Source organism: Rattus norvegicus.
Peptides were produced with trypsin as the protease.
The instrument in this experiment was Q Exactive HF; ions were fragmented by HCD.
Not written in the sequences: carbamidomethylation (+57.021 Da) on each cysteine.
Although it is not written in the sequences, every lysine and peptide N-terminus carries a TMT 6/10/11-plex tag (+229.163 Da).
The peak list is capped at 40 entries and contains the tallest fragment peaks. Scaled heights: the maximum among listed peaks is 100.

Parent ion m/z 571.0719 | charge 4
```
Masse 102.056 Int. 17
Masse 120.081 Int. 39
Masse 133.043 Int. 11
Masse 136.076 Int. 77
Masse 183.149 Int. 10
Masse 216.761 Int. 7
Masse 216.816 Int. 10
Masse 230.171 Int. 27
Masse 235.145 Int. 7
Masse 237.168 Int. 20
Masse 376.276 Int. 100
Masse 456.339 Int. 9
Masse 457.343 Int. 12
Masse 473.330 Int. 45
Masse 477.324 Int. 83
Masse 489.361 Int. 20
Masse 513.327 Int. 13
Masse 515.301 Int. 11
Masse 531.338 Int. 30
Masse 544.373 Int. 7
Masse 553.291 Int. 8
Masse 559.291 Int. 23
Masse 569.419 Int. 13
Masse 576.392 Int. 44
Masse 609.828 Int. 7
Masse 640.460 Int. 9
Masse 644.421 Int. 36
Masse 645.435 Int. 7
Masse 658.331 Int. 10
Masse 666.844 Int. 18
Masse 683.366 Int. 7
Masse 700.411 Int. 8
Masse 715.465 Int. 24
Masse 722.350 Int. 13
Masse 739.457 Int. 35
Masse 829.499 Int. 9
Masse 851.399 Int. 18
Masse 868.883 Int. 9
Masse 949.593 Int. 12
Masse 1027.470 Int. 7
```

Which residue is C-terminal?
K (lysine).

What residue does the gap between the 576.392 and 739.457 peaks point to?
Between the peaks lies a gap of 163.065, matching tyrosine (Y), for which the residue mass is 163.063.

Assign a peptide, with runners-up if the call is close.
SITIANQTNCPLYVTK (99%)

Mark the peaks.
y1 = 376.276; y2 = 477.324; y3 = 576.392; y4 = 739.457; y6 = 949.593; b3 = 531.338; b4 = 644.421; b6 = 829.499; b3-H2O = 513.327; imm. C(cam) = 133.043; imm. Y = 136.076; tag ion = 230.171